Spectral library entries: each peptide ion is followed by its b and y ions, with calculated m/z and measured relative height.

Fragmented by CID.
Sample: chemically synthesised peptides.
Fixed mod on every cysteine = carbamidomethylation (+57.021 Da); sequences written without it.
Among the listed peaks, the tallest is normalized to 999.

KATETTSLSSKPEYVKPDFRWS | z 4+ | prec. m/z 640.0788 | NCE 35
200.139 17 b2
266.142 11 b5(2+)
292.129 10 y2
298.153 9 y4(2+)
301.187 10 b3
312.496 4 y7(3+)
360.182 14 b7(2+)
378.872 2 b11(3+)
404.193 325 y6(2+)
411.222 8 b12(3+)
430.230 35 b4
448.230 16 y3
454.237 17 b13(3+)
460.240 18 b9(2+)
468.240 118 y7(2+)
508.591 25 b14(3+)
517.937 56 y12(3+)
531.277 78 b5
541.614 29 b15(3+)
546.947 34 y13(3+)
567.804 57 b11(2+)
584.312 47 b16(3+)
595.299 482 y4
599.306 265 y9(2+)
613.653 137 y15(3+)
616.330 43 b12(2+)
616.663 43 b17(3+)
632.325 27 b6
642.663 6 y16(3+)
655.005 160 b18(3+)
663.828 22 y10(2+)
676.346 52 y17(3+)
680.851 56 b13(2+)
704.028 69 b19(3+)
710.029 237 y18(3+)
710.326 237 y5
712.354 739 y11(2+)
719.357 114 b7
753.043 130 y19(3+)
756.062 50 b20(3+)
762.383 70 b14(2+)
776.401 98 y12(2+)
786.725 197 y20(3+)
807.378 841 y6
810.404 999 y21(3+)
811.917 409 b15(2+)
819.917 194 y13(2+)
832.441 159 b8
863.433 356 y14(2+)
875.965 131 b16(2+)
919.473 147 b9
924.491 12 b17(2+)
935.473 70 y7
963.491 108 y16(2+)
1006.505 88 b10
1014.015 24 y17(2+)
1034.542 16 y8
1055.539 13 b19(2+)
1064.539 39 y18(2+)
1129.060 12 y19(2+)
1133.589 10 b20(2+)
1134.600 35 b11
1179.584 3 y20(2+)
1197.605 8 y9
1226.629 2 b21(2+)
1326.648 3 y10
1360.695 2 b13
1423.700 17 y11
1551.795 3 y12
1622.827 2 b15

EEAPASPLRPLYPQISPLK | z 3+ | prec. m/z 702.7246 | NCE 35
222.644 1 y4(2+)
259.092 18 b2
260.197 3 y2
279.186 1 y5(2+)
330.130 30 b3
343.216 2 y6(2+)
357.250 11 y3
391.742 128 y7(2+)
427.182 6 b4
444.282 18 y4
473.274 35 y8(2+)
476.248 6 b9(2+)
498.219 19 b5
557.366 17 y5
578.342 34 y10(2+)
581.317 9 b11(2+)
585.251 12 b6
656.393 91 y11(2+)
662.848 26 b12(2+)
682.304 12 b7
685.424 66 y6
711.375 3 b13(2+)
712.935 16 y12(2+)
761.461 999 y13(2+)
775.404 8 b14(2+)
782.477 189 y7
795.388 10 b8
804.977 467 y14(2+)
831.946 12 b15(2+)
840.496 90 y15(2+)
875.462 6 b16(2+)
889.022 606 y16(2+)
924.541 182 y17(2+)
945.540 35 y8
951.489 4 b9
980.531 7 b18(2+)
989.062 3 y18(2+)
1048.542 3 b10
1058.625 3 y9
1155.677 34 y10
1161.626 2 b11
1324.690 2 b12

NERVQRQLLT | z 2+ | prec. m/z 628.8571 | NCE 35
233.150 30 y2
244.093 32 b2
314.164 9 b5(2+)
315.700 3 y5(2+)
346.234 5 y3
392.215 286 b6(2+)
400.194 146 b3
429.264 19 y7(2+)
456.244 181 b7(2+)
474.292 25 y4
499.262 119 b4
507.314 812 y8(2+)
512.786 407 b8(2+)
569.328 999 b9(2+)
571.836 93 y9(2+)
630.393 3 y5
758.452 95 y6
783.422 70 b6
857.520 204 y7
911.481 6 b7
1013.621 1 y8
1024.565 11 b8
1137.649 7 b9
1142.664 1 y9

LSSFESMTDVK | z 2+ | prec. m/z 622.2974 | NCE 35
201.123 126 b2
246.181 221 y2
288.155 22 b3
297.152 1 y5(2+)
361.208 160 y3
405.189 1 y7(2+)
435.224 41 b4
462.256 227 y4
478.723 19 y8(2+)
522.239 319 y9(2+)
564.266 183 b5
565.755 86 y10(2+)
593.296 173 y5
651.298 39 b6
680.328 748 y6
782.339 72 b7
809.371 643 y7
883.387 51 b8
956.439 290 y8
998.414 287 b9
1043.471 999 y9
1097.482 138 b10
1130.503 184 y10